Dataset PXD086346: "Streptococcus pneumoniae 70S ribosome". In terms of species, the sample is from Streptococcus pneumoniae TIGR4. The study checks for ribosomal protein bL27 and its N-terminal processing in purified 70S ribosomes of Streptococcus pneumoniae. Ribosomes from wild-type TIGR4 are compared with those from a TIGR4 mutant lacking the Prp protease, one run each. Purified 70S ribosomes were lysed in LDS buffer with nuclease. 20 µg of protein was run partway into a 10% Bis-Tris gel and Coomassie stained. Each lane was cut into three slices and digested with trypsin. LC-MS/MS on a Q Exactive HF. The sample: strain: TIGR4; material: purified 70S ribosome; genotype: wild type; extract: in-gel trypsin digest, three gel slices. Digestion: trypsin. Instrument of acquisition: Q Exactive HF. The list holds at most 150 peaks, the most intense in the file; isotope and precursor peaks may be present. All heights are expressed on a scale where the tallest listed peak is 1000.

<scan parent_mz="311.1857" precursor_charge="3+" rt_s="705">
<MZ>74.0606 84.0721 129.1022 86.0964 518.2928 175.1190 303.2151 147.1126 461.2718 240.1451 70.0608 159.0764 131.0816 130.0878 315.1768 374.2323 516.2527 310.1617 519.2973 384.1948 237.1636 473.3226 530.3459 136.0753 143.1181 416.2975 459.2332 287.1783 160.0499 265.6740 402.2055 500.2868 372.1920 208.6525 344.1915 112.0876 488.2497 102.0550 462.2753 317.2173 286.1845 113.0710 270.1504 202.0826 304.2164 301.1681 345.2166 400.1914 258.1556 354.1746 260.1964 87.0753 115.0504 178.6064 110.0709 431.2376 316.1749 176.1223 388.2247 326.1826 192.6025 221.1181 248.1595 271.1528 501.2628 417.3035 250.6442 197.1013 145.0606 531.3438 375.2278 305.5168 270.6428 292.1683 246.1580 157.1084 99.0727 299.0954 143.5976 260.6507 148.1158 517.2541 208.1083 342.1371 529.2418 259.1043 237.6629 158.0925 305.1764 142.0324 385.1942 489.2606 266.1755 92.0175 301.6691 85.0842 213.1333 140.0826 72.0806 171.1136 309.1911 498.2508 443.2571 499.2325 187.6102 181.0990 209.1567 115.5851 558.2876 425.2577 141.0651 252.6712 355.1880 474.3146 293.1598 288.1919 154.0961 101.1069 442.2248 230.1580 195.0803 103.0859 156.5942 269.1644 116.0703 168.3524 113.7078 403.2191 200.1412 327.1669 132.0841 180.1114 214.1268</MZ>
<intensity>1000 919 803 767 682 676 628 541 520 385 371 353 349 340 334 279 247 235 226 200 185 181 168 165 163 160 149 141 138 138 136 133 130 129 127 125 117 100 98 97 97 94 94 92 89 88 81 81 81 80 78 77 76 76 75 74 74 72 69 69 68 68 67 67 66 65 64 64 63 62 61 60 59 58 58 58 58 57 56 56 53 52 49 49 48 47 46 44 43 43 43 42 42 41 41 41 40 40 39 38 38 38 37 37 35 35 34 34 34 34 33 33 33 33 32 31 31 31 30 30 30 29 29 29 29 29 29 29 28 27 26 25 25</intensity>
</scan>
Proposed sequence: RTGSGGLKR - 0.99
Formula: C37H70N16O12
Theoretical neutral mass: 930.5359 Da
Error: -0.7 ppm
Observed mass: 930.535 Da
Explained peaks:
m/z 175.1190: y1
m/z 303.2151: y2
m/z 416.2975: y3
m/z 208.6525: y3^2
m/z 473.3226: y4
m/z 237.1636: y4^2
m/z 530.3459: y5
m/z 265.6740: y5^2
m/z 309.1911: y6^2
m/z 388.2247: y8^2
m/z 258.1556: b2
m/z 315.1768: b3
m/z 158.0925: b3^2
m/z 402.2055: b4
m/z 459.2332: b5
m/z 516.2527: b6
m/z 157.1084: y1-H2O
m/z 286.1845: y2-NH3
m/z 143.5976: y2-NH3^2
m/z 200.1412: y3-NH3^2
m/z 240.1451: b2-H2O
m/z 384.1948: b4-H2O
m/z 192.6025: b4-H2O^2
m/z 499.2325: b6-NH3
m/z 230.1580: a2
m/z 287.1783: a3
m/z 431.2376: a5
m/z 202.0826: int GSG
m/z 259.1043: int GSGG
m/z 74.0606: T immonium
m/z 86.0964: L/I immonium
m/z 101.1069: K immonium
m/z 112.0876: R-NH3 immonium
m/z 176.1223: y1 M+1
m/z 209.1567: y3^2 M+1
m/z 237.6629: y4^2 M+1
m/z 266.1755: y5^2 M+1
m/z 304.2164: y2 M+1
m/z 385.1942: b4-H2O M+1
m/z 417.3035: y3 M+1
m/z 517.2541: b6 M+1